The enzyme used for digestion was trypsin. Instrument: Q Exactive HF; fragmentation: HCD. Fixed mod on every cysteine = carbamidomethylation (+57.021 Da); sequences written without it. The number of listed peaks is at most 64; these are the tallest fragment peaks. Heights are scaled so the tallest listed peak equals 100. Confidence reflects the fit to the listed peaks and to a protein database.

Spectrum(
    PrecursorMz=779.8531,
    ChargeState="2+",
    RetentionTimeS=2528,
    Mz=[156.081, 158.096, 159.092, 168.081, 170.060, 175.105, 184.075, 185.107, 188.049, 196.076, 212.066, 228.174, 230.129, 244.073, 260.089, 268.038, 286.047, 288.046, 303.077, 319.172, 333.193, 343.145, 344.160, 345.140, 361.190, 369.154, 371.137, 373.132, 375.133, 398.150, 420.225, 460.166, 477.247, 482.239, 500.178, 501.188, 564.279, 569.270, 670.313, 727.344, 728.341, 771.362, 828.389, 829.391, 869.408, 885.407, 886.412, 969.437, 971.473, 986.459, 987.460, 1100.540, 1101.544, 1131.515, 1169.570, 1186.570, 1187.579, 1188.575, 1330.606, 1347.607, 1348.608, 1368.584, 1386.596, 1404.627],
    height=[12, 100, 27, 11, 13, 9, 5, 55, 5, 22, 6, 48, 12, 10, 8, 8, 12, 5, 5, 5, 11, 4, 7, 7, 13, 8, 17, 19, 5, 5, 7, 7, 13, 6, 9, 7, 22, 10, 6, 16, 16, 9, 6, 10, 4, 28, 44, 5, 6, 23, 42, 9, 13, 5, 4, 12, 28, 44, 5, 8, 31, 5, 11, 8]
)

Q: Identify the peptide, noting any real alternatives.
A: [Delta:H(2)C(2)]-WCSLTGTYSGSWK, probable, 90%

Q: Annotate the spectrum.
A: 185.11 (a1), 885.41 (y8), 159.09 (immonium W), 986.46 (y9), 564.28 (y5), 373.13 (b2), 727.34 (y6), 477.25 (y4), 1186.57 (y11), 333.19 (y2), 420.23 (y3), 460.17 (b3), 345.14 (a2), 828.39 (y7), 969.44 (y9-NH3)

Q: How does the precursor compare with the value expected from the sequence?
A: We calculate m/z 779.8534, so the error is -0.4 ppm.

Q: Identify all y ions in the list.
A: y2, y3, y4, y5, y6, y7, y8, y9 and y11.

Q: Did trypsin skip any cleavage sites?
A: Missed cleavages: none.

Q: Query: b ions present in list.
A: b2 and b3.